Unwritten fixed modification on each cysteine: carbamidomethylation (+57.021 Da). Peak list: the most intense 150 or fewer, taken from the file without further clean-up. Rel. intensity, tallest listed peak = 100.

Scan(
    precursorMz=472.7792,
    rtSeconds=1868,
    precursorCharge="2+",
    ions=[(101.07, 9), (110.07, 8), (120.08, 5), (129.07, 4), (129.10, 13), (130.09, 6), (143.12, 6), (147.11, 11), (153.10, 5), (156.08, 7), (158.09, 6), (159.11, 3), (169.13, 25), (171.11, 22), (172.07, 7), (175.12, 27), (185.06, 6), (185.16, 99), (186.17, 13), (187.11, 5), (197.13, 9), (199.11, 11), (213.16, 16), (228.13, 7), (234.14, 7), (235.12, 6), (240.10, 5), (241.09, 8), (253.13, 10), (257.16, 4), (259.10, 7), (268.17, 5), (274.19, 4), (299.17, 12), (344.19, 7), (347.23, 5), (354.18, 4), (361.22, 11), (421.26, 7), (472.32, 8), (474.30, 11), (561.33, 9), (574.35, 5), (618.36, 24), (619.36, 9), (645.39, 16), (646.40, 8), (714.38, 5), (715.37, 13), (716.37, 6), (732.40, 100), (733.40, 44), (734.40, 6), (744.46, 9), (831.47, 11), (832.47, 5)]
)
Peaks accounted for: 175.12 y1 | 274.19 y2 | 361.22 y3 | 561.33 y5 | 618.36 y6 | 732.40 y7 | 831.47 y8 | 213.16 b2 | 158.09 y1-NH3 | 257.16 y2-NH3 | 344.19 y3-NH3 | 714.38 y7-H2O | 715.37 y7-NH3 | 185.16 a2 | 159.11 internal SV-CO | 172.07 internal NG | 187.11 internal SV | 241.09 internal NGS-H2O | 259.10 internal NGS | 186.17 a2 13C | 619.36 y6 13C | 716.37 y7-NH3 13C | 733.40 y7 13C | 734.40 y7 13C2 | 832.47 y8 13C
ID: LVNGSISVR
Chance of being right: 0.99
Modified residues: none
Molecular formula: C40H73N13O13
Theoretical neutral mass: 943.5451 Da
Intensity explained: 62%
Specificity: one end was not made by the enzyme
Order not shown by the fragments: S5-I6

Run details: Organism(s): Synechococcus elongatus PCC 7942 = FACHB-805. Sample conditions: strain: PCC 7942; material: isolated thylakoid membranes; genotype: wild type; medium: BG11; treatment: growth light (40 µmol photons m-2 s-1); time: 14 days. Cleaved with trypsin. What were the spectra measured on? Q Exactive.